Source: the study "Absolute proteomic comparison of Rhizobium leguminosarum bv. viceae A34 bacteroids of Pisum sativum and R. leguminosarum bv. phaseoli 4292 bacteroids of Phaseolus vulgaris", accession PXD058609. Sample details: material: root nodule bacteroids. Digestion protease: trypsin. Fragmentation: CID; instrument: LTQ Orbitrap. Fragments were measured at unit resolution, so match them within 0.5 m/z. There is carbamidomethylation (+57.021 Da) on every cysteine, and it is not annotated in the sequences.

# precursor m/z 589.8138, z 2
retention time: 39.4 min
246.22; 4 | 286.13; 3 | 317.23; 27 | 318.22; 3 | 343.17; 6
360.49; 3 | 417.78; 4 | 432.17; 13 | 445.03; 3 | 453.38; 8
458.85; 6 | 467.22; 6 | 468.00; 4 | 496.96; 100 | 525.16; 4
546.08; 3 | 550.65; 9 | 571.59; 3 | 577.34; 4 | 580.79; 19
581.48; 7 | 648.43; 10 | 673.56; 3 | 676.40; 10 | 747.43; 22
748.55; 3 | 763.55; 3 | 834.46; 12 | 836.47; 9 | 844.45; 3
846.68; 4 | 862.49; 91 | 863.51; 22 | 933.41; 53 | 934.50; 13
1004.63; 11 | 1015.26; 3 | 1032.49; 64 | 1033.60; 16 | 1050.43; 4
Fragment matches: y2+ (246.22); y3+ (317.23); b3+ (343.17); y4+ (432.17); b9++ (467.22); y9++ (496.96); b5+ (577.34); p-H2O++ (580.79); b6+ (648.43); b7+ (747.43); b7+ iso1 (748.55); a8+ (834.46); y8+ (836.47); b8-H2O+ (844.45); b8+ (862.49); b8+ iso1 (863.51); b9+ (933.41); b9+ iso1 (934.50); b10+ (1032.49); b10+ iso1 (1033.60)
Candidate: ADRYAAVDAVK
Probability: 0.99
Intensity explained: 84% | Bond coverage: 8 of 10